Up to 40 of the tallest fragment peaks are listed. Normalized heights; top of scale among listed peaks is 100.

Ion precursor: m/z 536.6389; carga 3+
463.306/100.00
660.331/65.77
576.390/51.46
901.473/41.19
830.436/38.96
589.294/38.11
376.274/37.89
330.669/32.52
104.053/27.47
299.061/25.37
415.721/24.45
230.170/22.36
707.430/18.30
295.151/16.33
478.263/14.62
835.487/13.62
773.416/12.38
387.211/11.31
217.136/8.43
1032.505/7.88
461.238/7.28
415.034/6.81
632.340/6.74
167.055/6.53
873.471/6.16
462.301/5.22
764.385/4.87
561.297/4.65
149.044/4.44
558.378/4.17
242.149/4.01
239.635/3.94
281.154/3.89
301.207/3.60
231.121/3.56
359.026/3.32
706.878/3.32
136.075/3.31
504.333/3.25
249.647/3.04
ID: (+229.16)-AC(+57.02)QALGAMLSK(+229.16), 0.99
Modifications: a TMT 6/10/11-plex tag on the N-terminus, carbamidomethylation on C2 and a TMT 6/10/11-plex tag on K11
Error: +0.5 ppm
Intensity explained: 72%
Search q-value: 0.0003
Source protein: Negative elongation factor complex member C/D (NELFCD, Q5ZIQ8)
Residues: 285-295
Organism: Gallus gallus
Ions assigned:
463.306/100.00 [y2]
660.331/65.77 [b4]
576.390/51.46 [y3]
901.473/41.19 [b7]
830.436/38.96 [b6]
589.294/38.11 [b3]
376.274/37.89 [y1]
330.669/32.52 [?]
104.053/27.47 [imm M]
299.061/25.37 [?]
415.721/24.45 [?]
230.170/22.36 [intact tag]
707.430/18.30 [y4]
295.151/16.33 [?]
478.263/14.62 [?]
835.487/13.62 [y6]
773.416/12.38 [b5]
387.211/11.31 [?]
217.136/8.43 [?]
1032.505/7.88 [b8]
461.238/7.28 [b2]
415.034/6.81 [?]
632.340/6.74 [a4]
167.055/6.53 [?]
873.471/6.16 [?]
462.301/5.22 [?]
764.385/4.87 [?]
561.297/4.65 [a3]
149.044/4.44 [?]
558.378/4.17 [y3-H2O]
242.149/4.01 [ALG internal]
239.635/3.94 [?]
281.154/3.89 [?]
301.207/3.60 [b1]
231.121/3.56 [?]
359.026/3.32 [?]
706.878/3.32 [?]
136.075/3.31 [?]
504.333/3.25 [?]
249.647/3.04 [?]

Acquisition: Taxon: Gallus gallus. Recorded for this sample: strain: specific-pathogen-free chicken; material: bursa of Fabricius; fraction: 5. The digest was prepared with trypsin. Which instrument and fragmentation? Q Exactive Plus and HCD.